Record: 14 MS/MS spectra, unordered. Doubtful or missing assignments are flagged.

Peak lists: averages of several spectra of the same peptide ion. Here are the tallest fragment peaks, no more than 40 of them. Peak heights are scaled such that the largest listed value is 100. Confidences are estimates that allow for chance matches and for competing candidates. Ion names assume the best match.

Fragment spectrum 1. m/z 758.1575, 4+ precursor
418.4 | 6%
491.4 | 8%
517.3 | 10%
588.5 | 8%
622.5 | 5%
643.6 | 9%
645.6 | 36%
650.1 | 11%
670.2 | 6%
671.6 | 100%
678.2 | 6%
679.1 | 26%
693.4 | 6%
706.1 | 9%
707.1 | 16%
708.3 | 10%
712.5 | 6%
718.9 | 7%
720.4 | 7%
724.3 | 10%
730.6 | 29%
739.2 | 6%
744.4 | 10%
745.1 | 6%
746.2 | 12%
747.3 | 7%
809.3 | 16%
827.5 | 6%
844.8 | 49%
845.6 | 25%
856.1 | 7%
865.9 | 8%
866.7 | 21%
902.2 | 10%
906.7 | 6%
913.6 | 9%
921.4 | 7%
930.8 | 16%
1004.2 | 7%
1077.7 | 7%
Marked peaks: 671.6 is y9++, 707.1 is y10++ +A, 866.7 is y13++ +GYV, 902.2 is y14++ +A, 930.8 is y15++ +G, 1004.2 is y16++ +F, 650.1 is b11++, 809.3 is b14++ +GYV, 844.8 is b15++ +A, 744.4 is b5-H2O
Leading candidate: (itraq8)-AVSEASSSFGAGYVAGPVTFIFEK(itraq8)
Est. probability: 0.90
Not ruled out: none in contention

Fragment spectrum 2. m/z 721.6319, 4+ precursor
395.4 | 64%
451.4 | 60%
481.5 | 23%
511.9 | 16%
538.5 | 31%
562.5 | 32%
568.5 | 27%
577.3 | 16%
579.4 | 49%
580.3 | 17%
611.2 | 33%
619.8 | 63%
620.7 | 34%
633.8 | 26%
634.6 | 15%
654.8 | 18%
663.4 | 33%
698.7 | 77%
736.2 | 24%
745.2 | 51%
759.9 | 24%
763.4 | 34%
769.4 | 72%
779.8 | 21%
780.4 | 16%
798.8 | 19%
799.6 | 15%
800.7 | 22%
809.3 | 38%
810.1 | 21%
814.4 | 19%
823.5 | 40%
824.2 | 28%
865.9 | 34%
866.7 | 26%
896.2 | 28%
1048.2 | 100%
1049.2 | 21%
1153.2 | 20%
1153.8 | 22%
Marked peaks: 451.4 is y1 +K(itraq8), 579.4 is y2 +Q, 395.4 is y4++ +PI, 481.5 is y6++ +N(deam)G, 538.5 is y7++ +N, 619.8 is y8++ +Y, 663.4 is y9++ +S, 745.2 is y10++ +Y, 809.3 is y11++ +E, 865.9 is y12++ +I, 511.9 is b7++, 577.3 is b8++ +M, 698.7 is b10++ +IE, 779.8 is b11++ +Y, 823.5 is b12++ +S, 1048.2 is b16++, 1153.2 is b18++ +PI, 814.4 is b12-H2O++, 896.2 is b13-H2O++, 580.3 is y2 isotope
Leading candidate: (itraq8)-AIGFIDTMIEYSYNN(deam)GPIQK(itraq8)
Est. probability: 0.85
Not ruled out: (itraq8)-AIGFIDTMIEYSYN(deam)NGPIQK(itraq8) - 0.10
The site of the modification is ambiguous.

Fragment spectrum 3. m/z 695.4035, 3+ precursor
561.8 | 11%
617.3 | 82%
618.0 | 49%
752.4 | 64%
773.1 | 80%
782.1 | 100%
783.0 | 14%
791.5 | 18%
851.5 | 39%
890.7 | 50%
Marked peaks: 752.4 is y4, 851.5 is y5 +V, 617.3 is b9++, 782.1 is b12++ +VTE, 773.1 is b12-H2O++ or y12++
Leading candidate: (itraq8)-HPDAAPNLIVTEAK(itraq8)
Est. probability: 0.90
Not ruled out: none in contention

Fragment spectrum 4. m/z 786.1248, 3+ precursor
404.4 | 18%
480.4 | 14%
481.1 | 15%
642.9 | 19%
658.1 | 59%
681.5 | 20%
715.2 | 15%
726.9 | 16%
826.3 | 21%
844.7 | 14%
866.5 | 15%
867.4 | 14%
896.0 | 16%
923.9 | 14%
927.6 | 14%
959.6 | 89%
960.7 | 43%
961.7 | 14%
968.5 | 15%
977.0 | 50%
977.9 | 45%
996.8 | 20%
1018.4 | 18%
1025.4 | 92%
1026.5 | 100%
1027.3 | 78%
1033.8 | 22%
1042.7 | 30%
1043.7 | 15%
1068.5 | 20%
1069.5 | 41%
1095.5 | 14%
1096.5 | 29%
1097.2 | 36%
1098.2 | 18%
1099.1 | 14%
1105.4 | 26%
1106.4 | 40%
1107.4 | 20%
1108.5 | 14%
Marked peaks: 959.6 is y6, 480.4 is y6++, 658.1 is y9++ +NQL, 977.0 is y14++, 404.4 is b1 +(itraq8)-V, 681.5 is b3 +YN, 927.6 is b5 +VF, 1042.7 is b6 +D, 642.9 is b8++ +NQ, 844.7 is y5-H2O, 960.7 is y6 isotope, 1043.7 is b6 isotope
Leading candidate: (itraq8)-VYNVFDNQLPAALK(itraq8)R
Est. probability: 0.90
Not ruled out: none in contention

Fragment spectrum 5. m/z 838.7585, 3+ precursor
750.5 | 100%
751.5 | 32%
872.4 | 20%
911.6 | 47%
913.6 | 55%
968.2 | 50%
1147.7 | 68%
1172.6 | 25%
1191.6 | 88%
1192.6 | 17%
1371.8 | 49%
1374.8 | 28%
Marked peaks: 750.5 is y4, 913.6 is y5 +Y, 911.6 is b14++, 968.2 is b15++ +L, 1172.6 is b8-H2O, 751.5 is y4 isotope
Leading candidate: (itraq8)-ESDAWPAEPQDAYGLEK(itraq8)
Est. probability: 0.60
Not ruled out: none in contention

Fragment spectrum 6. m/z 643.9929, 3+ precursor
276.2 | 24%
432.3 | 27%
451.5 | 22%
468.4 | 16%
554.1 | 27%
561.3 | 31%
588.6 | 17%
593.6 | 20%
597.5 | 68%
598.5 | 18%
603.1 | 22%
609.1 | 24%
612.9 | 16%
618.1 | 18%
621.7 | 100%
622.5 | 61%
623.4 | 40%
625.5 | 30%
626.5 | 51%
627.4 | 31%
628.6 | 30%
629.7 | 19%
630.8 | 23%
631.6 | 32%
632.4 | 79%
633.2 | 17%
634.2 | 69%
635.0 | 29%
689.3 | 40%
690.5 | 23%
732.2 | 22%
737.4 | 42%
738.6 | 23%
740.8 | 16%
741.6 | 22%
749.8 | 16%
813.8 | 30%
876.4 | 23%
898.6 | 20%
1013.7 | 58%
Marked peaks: 432.3 is y4, 561.3 is y5 +E, 689.3 is y6 +Q, 554.1 is y10++, 597.5 is y11++ +S, 732.2 is y14++ +LGV, 737.4 is b4, 621.7 is b9++, 749.8 is b11++ +QE, 740.8 is b11-H2O++, 738.6 is b4 isotope
Leading candidate: (itraq8)-YLGVSN(deam)GNMQEGSLR
Est. probability: 0.80
Not ruled out: (itraq8)-YLGVSNGN(deam)MQEGSLR - 0.10
The site of the modification is ambiguous.

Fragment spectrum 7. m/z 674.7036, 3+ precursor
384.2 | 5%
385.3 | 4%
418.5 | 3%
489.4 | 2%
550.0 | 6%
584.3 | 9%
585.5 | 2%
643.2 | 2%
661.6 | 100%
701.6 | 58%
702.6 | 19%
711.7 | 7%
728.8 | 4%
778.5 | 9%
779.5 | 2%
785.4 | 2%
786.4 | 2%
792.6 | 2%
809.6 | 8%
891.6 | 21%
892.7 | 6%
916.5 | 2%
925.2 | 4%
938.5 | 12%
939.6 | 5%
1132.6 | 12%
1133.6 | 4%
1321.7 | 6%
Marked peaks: 584.3 is y4, 938.5 is y8, 1321.7 is y12, 661.6 is y12++, 418.5 is b1 +(itraq8)-L, 489.4 is b2 +A, 701.6 is b4 +LV, 585.5 is y4 isotope, 702.6 is b4 isotope, 939.6 is y8 isotope
Leading candidate: (itraq8)-LALVPNGDPSGLFFDR
Est. probability: 0.90
Not ruled out: none in contention

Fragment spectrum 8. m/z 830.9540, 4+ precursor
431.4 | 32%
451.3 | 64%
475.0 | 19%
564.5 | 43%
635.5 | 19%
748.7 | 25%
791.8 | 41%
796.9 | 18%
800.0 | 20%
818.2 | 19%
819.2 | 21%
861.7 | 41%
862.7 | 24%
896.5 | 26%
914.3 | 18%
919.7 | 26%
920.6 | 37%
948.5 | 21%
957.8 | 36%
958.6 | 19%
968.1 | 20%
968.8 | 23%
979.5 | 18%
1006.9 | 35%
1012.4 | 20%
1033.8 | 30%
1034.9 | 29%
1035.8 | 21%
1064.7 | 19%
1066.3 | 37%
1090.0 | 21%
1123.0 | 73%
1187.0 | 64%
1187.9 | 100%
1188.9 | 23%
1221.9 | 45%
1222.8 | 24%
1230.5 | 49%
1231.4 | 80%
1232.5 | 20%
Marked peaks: 451.3 is y1 +K(itraq8), 564.5 is y2 +L, 635.5 is y3 +A, 861.7 is y5 +PE, 431.4 is y5++, 948.5 is y6 +S, 475.0 is y6++, 920.6 is y21+++, 1064.7 is b7, 1066.3 is b16++, 1123.0 is b17++ +L, 1187.0 is b18++ +E, 1230.5 is b19++ +S, 818.2 is y12-H2O++, 1221.9 is b19-H2O++, 862.7 is y5 isotope
Leading candidate: (itraq8)-VTGM(ox)LLEMDQTEVLHLLESPEALK(itraq8)
Est. probability: 0.50
Not ruled out: (itraq8)-VTGMLLEM(ox)DQTEVLHLLESPEALK(itraq8) - 0.35
The site of the modification is ambiguous.

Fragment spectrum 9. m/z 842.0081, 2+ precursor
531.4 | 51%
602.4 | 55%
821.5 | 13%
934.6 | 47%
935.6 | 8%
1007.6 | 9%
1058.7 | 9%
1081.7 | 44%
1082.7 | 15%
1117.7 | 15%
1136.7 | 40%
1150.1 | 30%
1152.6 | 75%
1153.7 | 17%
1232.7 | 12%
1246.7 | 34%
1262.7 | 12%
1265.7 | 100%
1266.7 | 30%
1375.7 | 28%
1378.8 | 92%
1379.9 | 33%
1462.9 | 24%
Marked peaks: 934.6 is y5, 1081.7 is y6 +F, 1152.6 is y7 +A, 1265.7 is y8 +I, 531.4 is b2 +(itraq8)-II, 602.4 is b3 +A, 1232.7 is b8, 1117.7 is b7-H2O, 935.6 is y5 isotope, 1082.7 is y6 isotope, 1153.7 is y7 isotope, 1266.7 is y8 isotope
Leading candidate: (itraq8)-IIAFAWEPK(itraq8)
Est. probability: 0.98
Not ruled out: none in contention

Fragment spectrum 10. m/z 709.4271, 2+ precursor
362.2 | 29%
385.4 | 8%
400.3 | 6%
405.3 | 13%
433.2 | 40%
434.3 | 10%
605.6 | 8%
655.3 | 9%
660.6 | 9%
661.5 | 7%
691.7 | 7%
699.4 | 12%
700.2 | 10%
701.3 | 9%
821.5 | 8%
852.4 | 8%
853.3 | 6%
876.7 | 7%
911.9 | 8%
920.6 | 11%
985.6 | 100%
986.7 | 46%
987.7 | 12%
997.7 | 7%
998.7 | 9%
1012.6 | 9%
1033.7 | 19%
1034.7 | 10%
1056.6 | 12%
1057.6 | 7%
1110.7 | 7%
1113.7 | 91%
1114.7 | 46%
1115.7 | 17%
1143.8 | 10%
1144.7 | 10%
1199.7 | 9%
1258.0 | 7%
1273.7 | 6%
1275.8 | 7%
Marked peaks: 385.4 is y3 +PIR, 985.6 is y9, 1056.6 is y10 +A, 362.2 is b1 +(itraq8)-G, 433.2 is b2 +A, 821.5 is b6, 920.6 is b7 +V, 1033.7 is b8 +L, 405.3 is a2, 434.3 is b2 isotope, 986.7 is y9 isotope, 1034.7 is b8 isotope, 1057.6 is y10 isotope
Leading candidate: (itraq8)-GAPSGFVLPIR
Est. probability: 0.99
Not ruled out: none in contention

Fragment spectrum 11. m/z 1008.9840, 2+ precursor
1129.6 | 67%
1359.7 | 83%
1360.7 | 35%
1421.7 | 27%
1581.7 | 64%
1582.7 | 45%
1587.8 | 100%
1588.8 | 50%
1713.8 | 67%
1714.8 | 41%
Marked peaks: 1421.7 is y13, 1581.7 is y14 +C(cam), 1129.6 is b6, 1582.7 is y14 isotope
Leading candidate: (itraq8)-MC(cam)C(cam)LFINDLDAGAGR
Est. probability: 0.90
Not ruled out: none in contention

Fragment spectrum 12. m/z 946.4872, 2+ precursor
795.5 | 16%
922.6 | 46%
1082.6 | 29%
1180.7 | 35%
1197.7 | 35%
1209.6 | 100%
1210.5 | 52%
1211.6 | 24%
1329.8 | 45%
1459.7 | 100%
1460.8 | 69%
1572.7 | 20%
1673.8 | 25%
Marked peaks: 1197.7 is y10, 1459.7 is y12 +MM, 1209.6 is b7, 1180.7 is y10-NH3, 795.5 is a4, 1210.5 is b7 isotope, 1460.8 is y12 isotope
Leading candidate: (itraq8)-QMMQEEQPLQVAR
Est. probability: 0.90
Not ruled out: none in contention

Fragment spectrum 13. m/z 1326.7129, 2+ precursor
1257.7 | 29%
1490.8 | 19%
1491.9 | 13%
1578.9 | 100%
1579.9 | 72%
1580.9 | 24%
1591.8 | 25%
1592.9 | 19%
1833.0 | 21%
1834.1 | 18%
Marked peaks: 1490.8 is y14, 1591.8 is y15 +T, 1833.0 is y17 +LQ, 1257.7 is b9-H2O, 1578.9 is b12-H2O, 1491.9 is y14 isotope, 1579.9 is b12-H2O isotope, 1592.9 is y15 isotope, 1834.1 is y17 isotope
Leading candidate: (itraq8)-DVDSVLQTLSSFPPIVFAGEAR
Est. probability: 0.60
Not ruled out: none in contention

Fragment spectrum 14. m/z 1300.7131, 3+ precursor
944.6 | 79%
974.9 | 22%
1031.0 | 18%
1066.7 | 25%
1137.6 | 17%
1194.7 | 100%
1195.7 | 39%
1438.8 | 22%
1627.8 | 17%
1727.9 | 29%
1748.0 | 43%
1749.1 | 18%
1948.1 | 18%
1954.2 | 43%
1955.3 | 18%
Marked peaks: 1066.7 is y6, 1194.7 is y8 +GA, 1948.1 is y15, 974.9 is y15++, 1031.0 is y16++ +L, 944.6 is b6, 1627.8 is b13, 1137.6 is y7 or y18++, 1195.7 is y8 isotope
Leading candidate: (itraq8)-GNILELGPENASQVILSNPVLNEGALEELMK(itraq8)
Est. probability: 0.60
Not ruled out: none in contention

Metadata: Organism of origin: Arabidopsis thaliana. The fragments were produced by CID. The fragment scans are low resolution (about ±0.5 m/z).